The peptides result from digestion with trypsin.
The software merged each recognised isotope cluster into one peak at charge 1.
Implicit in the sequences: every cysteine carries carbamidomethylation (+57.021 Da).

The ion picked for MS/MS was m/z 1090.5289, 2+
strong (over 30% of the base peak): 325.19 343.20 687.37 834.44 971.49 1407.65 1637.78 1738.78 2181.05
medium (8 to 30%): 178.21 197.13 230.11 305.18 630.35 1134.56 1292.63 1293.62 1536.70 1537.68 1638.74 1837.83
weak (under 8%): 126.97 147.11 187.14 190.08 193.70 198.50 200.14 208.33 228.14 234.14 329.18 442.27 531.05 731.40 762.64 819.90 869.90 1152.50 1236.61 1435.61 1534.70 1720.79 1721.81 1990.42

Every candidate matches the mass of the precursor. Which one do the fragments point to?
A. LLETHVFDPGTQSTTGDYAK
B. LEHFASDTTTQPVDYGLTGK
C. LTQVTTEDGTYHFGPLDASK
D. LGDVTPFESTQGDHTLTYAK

Candidate C.

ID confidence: firm, 99%
Ion assignments: 147.11 -> y1; 187.14 -> a2; 197.13 -> b2-H2O; 200.14 -> int. QV-CO; 228.14 -> int. QV; 230.11 -> int. TQ; 234.14 -> y2; 305.18 -> y3; 325.19 -> b3-H2O; 329.18 -> int. TQV; 343.20 -> b3; 442.27 -> b4; 630.35 -> y6; 687.37 -> y7; 834.44 -> y8; 869.90 -> y16++; 971.49 -> y9; 1134.56 -> y10; 1292.63 -> y12; 1407.65 -> y13; 1536.70 -> y14; 1720.79 -> y16-H2O; 1738.78 -> y16; 1837.83 -> y17